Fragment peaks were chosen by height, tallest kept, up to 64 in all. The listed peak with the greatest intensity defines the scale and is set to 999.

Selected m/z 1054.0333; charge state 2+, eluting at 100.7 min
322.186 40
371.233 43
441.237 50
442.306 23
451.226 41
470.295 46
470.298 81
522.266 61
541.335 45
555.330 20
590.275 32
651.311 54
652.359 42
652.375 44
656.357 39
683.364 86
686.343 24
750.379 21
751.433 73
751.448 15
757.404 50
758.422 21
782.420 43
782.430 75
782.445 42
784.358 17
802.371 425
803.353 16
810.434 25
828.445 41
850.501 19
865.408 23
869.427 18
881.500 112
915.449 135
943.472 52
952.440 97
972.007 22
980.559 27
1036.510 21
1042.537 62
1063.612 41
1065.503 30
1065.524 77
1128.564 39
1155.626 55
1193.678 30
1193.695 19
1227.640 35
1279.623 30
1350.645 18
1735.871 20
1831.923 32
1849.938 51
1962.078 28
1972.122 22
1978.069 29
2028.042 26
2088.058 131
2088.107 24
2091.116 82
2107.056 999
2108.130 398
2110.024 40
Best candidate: TGVIVADTADVLSDVEAEFR
Confidence: high, 99%
Alternative assignments: none
Chemical formula: C91H147N23O34
Theoretical neutral mass: 2106.0481 Da
Error: +1.9 ppm
Share of listed intensity explained: 46%
Cleavages seen: 16 of 19
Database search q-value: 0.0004
Peak annotations:
y2: 322.186
b4: 371.233
a5: 442.306
y3: 451.226
b5: 470.298
y4: 522.266
b6: 541.335
y5: 651.311
b7: 656.357
y6: 750.379
b8: 757.404
b9-H2O: 810.434
b9: 828.445
y7: 865.408
b10: 943.472
y8: 952.440
b11: 1042.537
y9: 1065.524
b12: 1155.626
y11: 1279.623
y12: 1350.645
y17-H2O: 1831.923
y17: 1849.938
parent: 2107.056

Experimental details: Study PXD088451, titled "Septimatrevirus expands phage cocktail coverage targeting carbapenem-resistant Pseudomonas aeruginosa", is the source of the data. Peptides were generated by digestion with trypsin. Instrument of acquisition: timsTOF HT.